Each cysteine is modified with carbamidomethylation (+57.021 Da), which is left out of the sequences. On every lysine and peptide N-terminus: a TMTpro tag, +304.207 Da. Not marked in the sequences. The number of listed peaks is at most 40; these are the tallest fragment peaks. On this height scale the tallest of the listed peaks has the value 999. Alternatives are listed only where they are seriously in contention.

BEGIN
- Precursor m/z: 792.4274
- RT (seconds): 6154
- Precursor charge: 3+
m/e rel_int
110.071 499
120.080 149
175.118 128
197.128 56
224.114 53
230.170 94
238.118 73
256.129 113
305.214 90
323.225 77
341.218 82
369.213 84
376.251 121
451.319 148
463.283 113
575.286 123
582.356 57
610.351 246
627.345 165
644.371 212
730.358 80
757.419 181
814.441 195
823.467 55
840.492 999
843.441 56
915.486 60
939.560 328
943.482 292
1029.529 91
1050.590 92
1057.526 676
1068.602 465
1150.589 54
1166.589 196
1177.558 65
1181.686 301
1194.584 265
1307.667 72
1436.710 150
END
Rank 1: ASFFGENHLEVPVPSALTR (confidence 0.99)
Modifications: only the fixed ones; Matched intensity: 90%; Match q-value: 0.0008; Protein: Chondroitin sulfate proteoglycan 4 (Cspg4, Q8VHY0); Residues: 30-48; Species: Mus musculus; Precursor neutral mass: 2374.260 Da; Cleavage: one end was not made by the enzyme
Labelled peaks:
110.071 immonium H
120.080 immonium F
175.118 y1
197.128 internal VP
238.118 internal PSA-H2O
256.129 internal PSA
305.214 cleaved tag
369.213 internal PSAL
376.251 b1
463.283 b2
582.356 a3
610.351 b3
627.345 y6-NH3
644.371 y6
757.419 b4
814.441 b5
823.467 y8-NH3
840.492 y8
915.486 a6
939.560 y9
943.482 b6
1029.529 a7
1050.590 y10-H2O
1057.526 b7
1068.602 y10
1166.589 a8
1177.558 b8-NH3
1181.686 y11
1194.584 b8
1307.667 b9
1436.710 b10

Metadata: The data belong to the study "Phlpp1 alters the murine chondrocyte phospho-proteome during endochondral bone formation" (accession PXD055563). The sample under study is from Mus musculus. Sample conditions: material: chondrocytes; extract: total protein (unenriched); fraction: 10. The digestion used trypsin. Which instrument? Orbitrap Fusion Lumos.